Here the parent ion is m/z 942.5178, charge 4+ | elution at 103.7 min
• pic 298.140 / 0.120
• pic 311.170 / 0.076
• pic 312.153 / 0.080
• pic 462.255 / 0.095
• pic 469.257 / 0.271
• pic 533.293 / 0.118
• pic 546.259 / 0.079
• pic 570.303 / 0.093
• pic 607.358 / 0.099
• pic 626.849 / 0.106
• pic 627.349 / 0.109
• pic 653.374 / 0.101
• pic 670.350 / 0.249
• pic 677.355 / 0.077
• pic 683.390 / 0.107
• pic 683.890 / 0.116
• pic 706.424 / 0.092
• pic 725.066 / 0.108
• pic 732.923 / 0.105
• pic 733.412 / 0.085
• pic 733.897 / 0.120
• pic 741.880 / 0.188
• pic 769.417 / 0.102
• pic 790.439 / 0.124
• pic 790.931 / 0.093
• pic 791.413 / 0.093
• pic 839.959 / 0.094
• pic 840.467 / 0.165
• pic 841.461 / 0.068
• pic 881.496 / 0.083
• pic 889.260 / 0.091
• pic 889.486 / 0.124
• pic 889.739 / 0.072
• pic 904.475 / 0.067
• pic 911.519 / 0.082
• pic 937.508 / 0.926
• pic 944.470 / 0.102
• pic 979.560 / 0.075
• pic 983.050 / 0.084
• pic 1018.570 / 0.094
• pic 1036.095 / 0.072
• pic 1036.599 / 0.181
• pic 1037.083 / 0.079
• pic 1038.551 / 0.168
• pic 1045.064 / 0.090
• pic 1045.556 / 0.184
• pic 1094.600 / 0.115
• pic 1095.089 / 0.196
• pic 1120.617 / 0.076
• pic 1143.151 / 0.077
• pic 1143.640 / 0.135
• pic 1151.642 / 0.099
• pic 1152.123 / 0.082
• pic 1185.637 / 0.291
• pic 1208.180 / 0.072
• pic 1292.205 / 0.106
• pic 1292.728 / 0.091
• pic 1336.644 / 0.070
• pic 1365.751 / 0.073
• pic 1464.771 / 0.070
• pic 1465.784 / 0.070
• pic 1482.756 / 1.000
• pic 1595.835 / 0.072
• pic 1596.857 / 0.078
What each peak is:
462.255	y4
533.293	y5 +A
670.350	y6 +H
769.417	y7 +V
840.467	y8 +A
937.508	y9 +P
469.257	y9^2
1038.551	y10 +T
1185.637	y11 +F
1482.756	y14 +PAE
741.880	y14^2
1595.835	y15 +L
1045.064	y20^2
1094.600	y21^2 +V
312.153	b3 +VDP
677.355	b12^2
733.897	b13^2 +L
790.439	b14^2 +L
839.959	b15^2 +V
1143.151	b21^2
1464.771	y14-H2O
881.496	b16-H2O^2
298.140	internal-PAE
311.170	internal-PVN
546.259	internal-PAEFT
1465.784	y14-H2O isotope
Ranking:
1) VDPVNFKLLSHCLLVTLAAHLPAEFTPAVHASLDK (confidence 90%)
Modifications: none
Calculated monoisotopic mass: 3766.0280 Da
Precursor mass error: +3.7 ppm
Intensity explained: 57%
Bonds covered: 15 of 34
Neutral mass: 3766.042 Da

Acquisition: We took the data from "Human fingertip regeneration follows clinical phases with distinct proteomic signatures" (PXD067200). Source species: Homo sapiens. Conditions of this sample: material: wound fluid; clinical group: fingertip amputation wound; treatment: silicone finger cap. The enzyme used for digestion was trypsin. Mass spectrometer used: Q Exactive HF.